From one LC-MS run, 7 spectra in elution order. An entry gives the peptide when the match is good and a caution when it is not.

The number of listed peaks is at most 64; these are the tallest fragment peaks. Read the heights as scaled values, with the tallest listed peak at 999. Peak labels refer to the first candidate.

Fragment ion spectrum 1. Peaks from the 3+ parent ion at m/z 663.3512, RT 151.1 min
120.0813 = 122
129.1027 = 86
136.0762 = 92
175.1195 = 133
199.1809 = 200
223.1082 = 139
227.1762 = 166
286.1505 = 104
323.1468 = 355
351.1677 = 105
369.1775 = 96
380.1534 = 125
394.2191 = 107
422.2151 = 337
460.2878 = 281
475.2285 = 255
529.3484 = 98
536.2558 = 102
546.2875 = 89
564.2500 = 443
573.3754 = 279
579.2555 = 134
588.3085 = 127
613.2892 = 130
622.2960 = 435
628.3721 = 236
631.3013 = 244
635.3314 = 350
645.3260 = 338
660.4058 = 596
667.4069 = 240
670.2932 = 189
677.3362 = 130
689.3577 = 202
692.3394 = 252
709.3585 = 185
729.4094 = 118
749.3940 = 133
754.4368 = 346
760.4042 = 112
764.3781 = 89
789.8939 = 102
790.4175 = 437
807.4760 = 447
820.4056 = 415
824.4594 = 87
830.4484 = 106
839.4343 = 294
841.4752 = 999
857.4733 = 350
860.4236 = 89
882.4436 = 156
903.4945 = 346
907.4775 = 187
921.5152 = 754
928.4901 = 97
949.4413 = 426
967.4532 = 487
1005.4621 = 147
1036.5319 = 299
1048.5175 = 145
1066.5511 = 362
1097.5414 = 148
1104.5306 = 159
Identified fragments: 175.12: y1, 460.29: y4, 573.38: y5, 660.41: y6, 807.48: y7, 921.52: y8, 967.45: b8, 764.38: b13^2, 579.26: b5-18, 692.34: b6-18, 820.41: b7-18, 949.44: b8-18, 475.23: b8-18^2, 1048.52: b9-18, 120.08: imm(F)
Plausible peptides:
- ETTQHLQEVNFSLLATR picked at isotope +1 [0.90]

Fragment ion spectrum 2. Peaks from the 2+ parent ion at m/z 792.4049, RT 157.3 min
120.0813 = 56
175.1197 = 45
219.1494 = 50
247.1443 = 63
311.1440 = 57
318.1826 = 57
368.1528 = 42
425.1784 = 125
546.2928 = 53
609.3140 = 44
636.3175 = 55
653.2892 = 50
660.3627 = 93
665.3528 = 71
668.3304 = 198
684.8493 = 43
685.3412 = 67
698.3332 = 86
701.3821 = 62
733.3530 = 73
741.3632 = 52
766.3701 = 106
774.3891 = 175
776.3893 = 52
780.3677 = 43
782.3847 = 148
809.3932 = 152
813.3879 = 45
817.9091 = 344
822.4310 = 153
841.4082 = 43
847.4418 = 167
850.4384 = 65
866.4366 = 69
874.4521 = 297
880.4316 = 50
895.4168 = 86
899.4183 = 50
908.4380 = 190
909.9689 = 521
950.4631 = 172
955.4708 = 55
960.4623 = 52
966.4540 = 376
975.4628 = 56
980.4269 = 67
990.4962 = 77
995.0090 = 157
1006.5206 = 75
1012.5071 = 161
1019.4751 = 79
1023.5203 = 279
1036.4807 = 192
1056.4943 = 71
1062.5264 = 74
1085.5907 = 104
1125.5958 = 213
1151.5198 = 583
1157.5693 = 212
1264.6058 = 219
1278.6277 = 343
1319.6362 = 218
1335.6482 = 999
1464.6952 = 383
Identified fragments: 665.35: y5, 908.44: y7, 1151.52: y9, 1264.61: y10, 1335.65: y11, 668.33: y11^2, 247.14: b2, 318.18: b3, 546.29: b5, 776.39: y6-17, 1019.48: y8-17, 1464.70: y12-18, 733.35: y12-17^2, 899.42: b8-18, 219.15: a2, 782.38: precursor-18^2, 120.08: imm(F)
Plausible peptides:
- VFALDQDQFEELK picked at isotope +2 [0.90]

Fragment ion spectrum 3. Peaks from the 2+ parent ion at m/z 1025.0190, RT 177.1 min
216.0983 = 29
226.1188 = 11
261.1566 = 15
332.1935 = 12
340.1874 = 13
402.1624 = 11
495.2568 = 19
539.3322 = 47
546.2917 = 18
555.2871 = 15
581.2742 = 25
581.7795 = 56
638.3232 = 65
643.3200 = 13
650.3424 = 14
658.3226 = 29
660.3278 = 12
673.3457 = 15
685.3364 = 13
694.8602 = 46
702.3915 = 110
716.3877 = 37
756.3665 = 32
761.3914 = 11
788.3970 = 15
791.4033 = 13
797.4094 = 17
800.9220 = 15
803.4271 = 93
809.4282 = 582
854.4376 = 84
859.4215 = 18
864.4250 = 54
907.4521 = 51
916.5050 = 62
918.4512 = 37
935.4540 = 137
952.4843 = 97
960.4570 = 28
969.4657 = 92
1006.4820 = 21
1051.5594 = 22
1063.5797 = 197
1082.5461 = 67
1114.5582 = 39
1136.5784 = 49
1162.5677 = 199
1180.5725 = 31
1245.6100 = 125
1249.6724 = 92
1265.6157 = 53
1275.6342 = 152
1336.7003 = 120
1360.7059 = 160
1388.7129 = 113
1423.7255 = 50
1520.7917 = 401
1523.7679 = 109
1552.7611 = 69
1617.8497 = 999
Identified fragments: 546.29: y4, 716.39: y6, 803.43: y7, 916.51: y8, 1063.58: y9, 1249.67: y11, 1336.70: y12, 1423.73: y13, 1520.79: y14, 1617.85: y15, 809.43: y15^2, 216.10: b2, 1245.61: b12, 800.92: y15-17^2, 226.12: internal-QP
Plausible peptides:
- SQSQPPSSSVFLSAVEIER picked at isotope +1 [0.98]

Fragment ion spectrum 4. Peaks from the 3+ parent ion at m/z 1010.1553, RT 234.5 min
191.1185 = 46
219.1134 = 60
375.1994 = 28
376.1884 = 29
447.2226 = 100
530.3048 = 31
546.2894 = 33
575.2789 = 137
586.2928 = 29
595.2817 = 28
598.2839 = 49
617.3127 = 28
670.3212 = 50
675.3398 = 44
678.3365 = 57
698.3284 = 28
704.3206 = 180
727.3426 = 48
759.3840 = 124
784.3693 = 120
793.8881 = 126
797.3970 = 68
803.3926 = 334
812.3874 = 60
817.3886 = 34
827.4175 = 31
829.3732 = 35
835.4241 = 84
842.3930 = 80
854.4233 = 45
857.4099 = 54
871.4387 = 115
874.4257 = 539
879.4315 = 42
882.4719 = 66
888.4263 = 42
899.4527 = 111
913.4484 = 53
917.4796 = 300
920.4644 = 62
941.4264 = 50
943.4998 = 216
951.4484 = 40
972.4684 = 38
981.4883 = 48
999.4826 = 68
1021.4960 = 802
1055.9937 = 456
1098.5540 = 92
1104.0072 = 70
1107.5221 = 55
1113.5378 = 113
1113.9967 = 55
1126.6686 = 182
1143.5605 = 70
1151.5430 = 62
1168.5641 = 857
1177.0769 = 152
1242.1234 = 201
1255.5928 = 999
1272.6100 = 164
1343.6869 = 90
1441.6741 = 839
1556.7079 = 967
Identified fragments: 375.20: y3, 575.28: y5, 704.32: y6, 803.39: y7, 874.43: y8, 1021.50: y9, 1168.56: y10, 1255.59: y11, 1441.67: y12, 1556.71: y13, 1055.99: y18^2, 1177.08: y20^2, 219.11: b2, 447.22: b4, 546.29: b5, 675.34: b6, 917.48: b8, 1143.56: b10, 1272.61: b11, 793.89: b14^2, 857.41: y8-17, 1151.54: y10-17, 899.45: b8-18, 191.12: a2, 376.19: internal-FLD
Plausible peptides:
- AFLDVEKNPEEAKDWSFFAVEAEEAR picked at isotope +1 [0.99]

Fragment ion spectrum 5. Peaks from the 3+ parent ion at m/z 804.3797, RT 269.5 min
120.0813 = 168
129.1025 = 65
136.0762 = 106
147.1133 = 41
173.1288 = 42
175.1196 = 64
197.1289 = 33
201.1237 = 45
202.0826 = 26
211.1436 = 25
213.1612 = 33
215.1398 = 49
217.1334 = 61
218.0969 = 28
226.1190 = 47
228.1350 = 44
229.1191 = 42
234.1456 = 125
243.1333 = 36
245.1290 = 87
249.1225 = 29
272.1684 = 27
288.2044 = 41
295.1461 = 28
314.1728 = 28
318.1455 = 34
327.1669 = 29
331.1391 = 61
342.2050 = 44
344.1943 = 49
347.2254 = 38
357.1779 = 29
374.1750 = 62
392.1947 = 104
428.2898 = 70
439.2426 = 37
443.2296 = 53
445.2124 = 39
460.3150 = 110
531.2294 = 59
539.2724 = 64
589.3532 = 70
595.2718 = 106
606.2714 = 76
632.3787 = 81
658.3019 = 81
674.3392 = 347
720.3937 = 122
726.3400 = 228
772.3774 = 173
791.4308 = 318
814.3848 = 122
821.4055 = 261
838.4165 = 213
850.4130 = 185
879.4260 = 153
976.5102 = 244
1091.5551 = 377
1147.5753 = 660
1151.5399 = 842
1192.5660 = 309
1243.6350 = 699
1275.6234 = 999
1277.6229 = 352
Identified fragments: 147.11: y1, 234.15: y2, 347.23: y3, 460.32: y4, 589.35: y5, 720.39: y6, 791.43: y7, 976.51: y9, 1147.58: y11, 129.10: y1-18, 1277.62: y12-17, 374.18: internal-MEL, 392.19: internal-PFF, 445.21: internal-AMEL, 120.08: imm(F)
Plausible peptides:
- TSPFFFNAGM[Oxidation]FGNGQAMELISK picked at isotope +1 [0.75]
- TSPFFFN[Deamidated]AGM[Oxidation]FGNGQAMELISK [0.10]

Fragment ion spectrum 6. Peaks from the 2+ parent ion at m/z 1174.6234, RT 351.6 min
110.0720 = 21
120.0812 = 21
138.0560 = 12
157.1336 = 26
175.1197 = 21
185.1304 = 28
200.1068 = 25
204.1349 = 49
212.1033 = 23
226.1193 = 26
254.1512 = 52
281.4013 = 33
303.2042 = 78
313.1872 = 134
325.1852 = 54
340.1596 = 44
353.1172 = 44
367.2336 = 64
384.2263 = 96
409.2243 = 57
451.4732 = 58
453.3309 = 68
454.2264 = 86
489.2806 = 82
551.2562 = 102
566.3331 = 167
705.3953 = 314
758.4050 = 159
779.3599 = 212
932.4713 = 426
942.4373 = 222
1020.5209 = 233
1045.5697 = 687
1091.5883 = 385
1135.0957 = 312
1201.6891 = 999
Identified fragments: 204.13: y2, 303.20: y3, 705.40: y7, 1020.52: y10, 1091.59: y11, 185.13: b2, 313.19: b3, 384.23: b4, 454.23: b5-17, 566.33: b6-18, 157.13: a2
Plausible peptides:
- ALQASLAADAELTADTVSMAIVGK picked at isotope +2 [0.90]

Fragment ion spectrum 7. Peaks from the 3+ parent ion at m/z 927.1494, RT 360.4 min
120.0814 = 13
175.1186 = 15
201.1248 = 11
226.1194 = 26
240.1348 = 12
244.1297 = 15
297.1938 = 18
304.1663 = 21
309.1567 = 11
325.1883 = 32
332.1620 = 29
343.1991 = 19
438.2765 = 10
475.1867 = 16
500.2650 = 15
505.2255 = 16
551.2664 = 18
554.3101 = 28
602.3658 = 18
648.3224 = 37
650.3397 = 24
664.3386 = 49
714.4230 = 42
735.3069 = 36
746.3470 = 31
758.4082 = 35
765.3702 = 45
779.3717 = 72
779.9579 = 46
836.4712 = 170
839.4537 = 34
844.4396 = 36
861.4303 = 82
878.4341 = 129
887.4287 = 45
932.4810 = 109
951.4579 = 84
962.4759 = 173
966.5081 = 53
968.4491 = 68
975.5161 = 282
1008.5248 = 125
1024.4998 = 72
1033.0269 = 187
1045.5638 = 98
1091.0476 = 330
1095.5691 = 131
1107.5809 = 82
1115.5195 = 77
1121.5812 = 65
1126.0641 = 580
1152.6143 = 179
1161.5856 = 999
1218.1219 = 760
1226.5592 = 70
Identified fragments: 175.12: y1, 602.37: y5, 836.47: y7, 1107.58: y9, 975.52: y16^2, 1033.03: y17^2, 1126.06: y19^2, 1161.59: y20^2, 1218.12: y21^2, 244.13: b3, 343.20: b4, 844.44: y14-18^2, 966.51: y16-18^2, 1024.50: y17-17^2, 226.12: b3-18, 325.19: b4-18, 438.28: b5-18, 962.48: b18-18^2, 201.12: internal-TV, 475.19: internal-DDML, 120.08: imm(F)
Plausible peptides:
- AATVIAADDMLLWALDRDSFTNIVR picked at isotope +2 [0.90]

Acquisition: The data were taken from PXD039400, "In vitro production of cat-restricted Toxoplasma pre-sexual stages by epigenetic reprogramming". The study covers Homo sapiens and Toxoplasma gondii RH. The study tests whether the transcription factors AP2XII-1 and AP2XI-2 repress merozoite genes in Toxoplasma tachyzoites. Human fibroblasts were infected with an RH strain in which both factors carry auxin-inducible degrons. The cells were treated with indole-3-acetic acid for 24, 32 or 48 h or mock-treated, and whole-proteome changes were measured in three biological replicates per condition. Experimental condition: strain: RH AP2XII-1 mAID / AP2XI-2 mAID; material: infected human foreskin fibroblast cells; genotype: AP2XII-1 and AP2XI-2 conditional double knockdown (auxin-inducible degron); treatment: indole-3-acetic acid (AP2 depletion); time: 48 h; medium: DMEM with 10% fetal bovine serum. The enzyme used for digestion was trypsin. The instrument was Q Exactive HF.